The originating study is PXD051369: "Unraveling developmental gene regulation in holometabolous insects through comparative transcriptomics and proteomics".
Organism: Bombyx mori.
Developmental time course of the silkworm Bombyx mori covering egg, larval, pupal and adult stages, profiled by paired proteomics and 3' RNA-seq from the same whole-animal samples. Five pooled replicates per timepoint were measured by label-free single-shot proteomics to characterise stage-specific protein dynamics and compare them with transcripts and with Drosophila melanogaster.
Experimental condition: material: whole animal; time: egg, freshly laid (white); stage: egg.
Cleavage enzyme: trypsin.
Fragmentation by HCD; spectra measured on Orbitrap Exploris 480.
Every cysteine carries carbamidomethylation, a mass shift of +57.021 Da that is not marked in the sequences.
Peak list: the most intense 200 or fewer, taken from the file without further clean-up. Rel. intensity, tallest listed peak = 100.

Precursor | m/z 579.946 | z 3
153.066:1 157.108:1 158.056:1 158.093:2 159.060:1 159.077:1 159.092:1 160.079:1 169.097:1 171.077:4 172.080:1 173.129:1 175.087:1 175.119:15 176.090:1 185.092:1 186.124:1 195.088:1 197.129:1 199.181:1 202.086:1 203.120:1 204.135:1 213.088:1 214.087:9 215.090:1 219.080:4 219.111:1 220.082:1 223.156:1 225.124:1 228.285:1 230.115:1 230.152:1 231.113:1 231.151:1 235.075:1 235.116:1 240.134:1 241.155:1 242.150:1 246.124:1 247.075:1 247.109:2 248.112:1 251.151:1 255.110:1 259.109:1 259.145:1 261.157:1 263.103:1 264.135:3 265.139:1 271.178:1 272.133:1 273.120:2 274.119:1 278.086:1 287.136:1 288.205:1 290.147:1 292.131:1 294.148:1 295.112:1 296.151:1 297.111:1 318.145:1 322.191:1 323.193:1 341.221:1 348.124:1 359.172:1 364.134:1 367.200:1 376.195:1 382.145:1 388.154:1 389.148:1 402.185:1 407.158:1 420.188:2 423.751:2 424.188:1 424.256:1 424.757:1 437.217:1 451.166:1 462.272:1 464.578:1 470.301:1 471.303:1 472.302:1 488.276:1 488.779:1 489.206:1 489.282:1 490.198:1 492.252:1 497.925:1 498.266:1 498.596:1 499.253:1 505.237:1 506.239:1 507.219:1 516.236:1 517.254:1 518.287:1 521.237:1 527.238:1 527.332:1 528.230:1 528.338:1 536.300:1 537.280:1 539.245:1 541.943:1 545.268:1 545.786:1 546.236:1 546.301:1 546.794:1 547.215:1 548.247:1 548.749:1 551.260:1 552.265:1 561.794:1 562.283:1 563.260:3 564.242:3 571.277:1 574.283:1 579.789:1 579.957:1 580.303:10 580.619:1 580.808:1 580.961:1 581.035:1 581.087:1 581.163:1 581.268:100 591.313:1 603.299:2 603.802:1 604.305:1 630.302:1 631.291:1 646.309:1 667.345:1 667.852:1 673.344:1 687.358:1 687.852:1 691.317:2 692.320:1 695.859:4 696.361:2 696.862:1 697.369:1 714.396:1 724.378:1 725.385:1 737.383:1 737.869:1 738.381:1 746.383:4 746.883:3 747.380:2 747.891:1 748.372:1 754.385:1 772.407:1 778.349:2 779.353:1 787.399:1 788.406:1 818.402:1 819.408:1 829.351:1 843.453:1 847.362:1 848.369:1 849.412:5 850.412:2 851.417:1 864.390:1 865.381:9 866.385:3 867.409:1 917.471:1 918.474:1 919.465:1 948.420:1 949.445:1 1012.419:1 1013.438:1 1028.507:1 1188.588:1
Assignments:
mz,ion
175.119,y1
288.205,y2
527.332,y5
423.751,y7^2
488.276,y8^2
545.786,y9^2
603.299,y10^2
667.345,y11^2
695.859,y12^2
746.383,y13^2
497.925,y13^3
247.075,b2
348.124,b3
157.108,y1-18
158.093,y1-17
271.178,y2-17
737.383,y13-18^2
737.869,y13-17^2
219.080,a2
240.134,int(PAA)
564.242,int(DEYR)
220.082,a2 M+1
424.256,y7^2 M+1
424.757,y7^2 M+2
488.779,y8^2 M+1
489.282,y8^2 M+2
528.338,y5 M+1
603.802,y10^2 M+1
604.305,y10^2 M+2
667.852,y11^2 M+1
696.361,y12^2 M+1
696.862,y12^2 M+2
697.369,y12^2 M+3
746.883,y13^2 M+1
747.380,y13^2 M+2
Peptide matches:
1) DMTGKDDEYRPAAIR [high]
Intensity explained: 21%
From protein: Coatomer subunit gamma (copg1, Q9NKX3)
Location: 108-122
Protein's organism: Bombyx mori
Residues the ladder does not order: D1-M2, Y9-R10, P11-A13
Another precursor seems to contribute: FM[Oxidation]SSWESNR/2 at m/z 580.24, with b2 295.112, y3 376.195, b3 382.145, y4 505.237, y5 691.317, y6 778.349, y7 865.381, y8 1012.419